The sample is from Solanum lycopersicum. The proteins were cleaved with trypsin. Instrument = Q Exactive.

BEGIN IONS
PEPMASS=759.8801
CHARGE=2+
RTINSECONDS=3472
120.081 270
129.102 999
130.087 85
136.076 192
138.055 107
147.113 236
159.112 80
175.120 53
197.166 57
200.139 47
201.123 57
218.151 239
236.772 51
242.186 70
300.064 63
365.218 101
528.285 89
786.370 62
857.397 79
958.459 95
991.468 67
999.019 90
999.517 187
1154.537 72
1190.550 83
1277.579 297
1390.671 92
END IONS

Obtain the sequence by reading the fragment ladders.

With m/z 759.8801 and charge 2+, the precursor has a neutral mass of 1517.746 Da.

The y ladder begins at 19.018 (water plus a proton) and is read from the C-terminus:
y1 147.113: +128.095 = K
y2 218.151: +71.038 = A
y3 365.218: +147.067 = F
y4 528.285: +163.067 = Y
y6 786.370: +258.085 = possibly E + E
y7 857.397: +71.027 = A
y8 958.459: +101.062 = T
y10 1190.550: +232.091 = a gap consistent with M + T
y11 1277.579: +87.029 = S
y12 1390.671: +113.092 = L/I
Difference between MH+ and the last y ion: 128.08 = K

Here is the b series, read from the N-terminus and starting from a proton (1.007):
b2 242.186: +241.179 = a gap consistent with K + L/I
b? 991.468: +749.282 = an open gap
b? 1154.537: +163.069 = Y
Taking water and the last b ion from MH+ leaves 346.21 = an open gap

Combined: KLS{232.091}TA{258.085}YFAK. These steps give only the mass of each gap. L stands for leucine or isoleucine, which have the same mass.

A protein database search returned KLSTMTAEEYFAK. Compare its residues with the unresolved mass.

232.091 = TM (calculated 232.088)
258.085 = EE (calculated 258.085)
Whole peptide: calculated 1517.744 Da, measured 1517.746.

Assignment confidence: almost certain
Fragment assignments:
m/z 120.081: immonium F
m/z 129.102: y1-H2O
m/z 130.087: y1-NH3
m/z 136.076: immonium Y
m/z 147.113: y1
m/z 200.139: y2-H2O
m/z 201.123: y2-NH3
m/z 218.151: y2
m/z 242.186: b2
m/z 365.218: y3
m/z 528.285: y4
m/z 786.370: y6
m/z 857.397: y7
m/z 958.459: y8
m/z 991.468: b9
m/z 1154.537: b10
m/z 1190.550: y10
m/z 1277.579: y11
m/z 1390.671: y12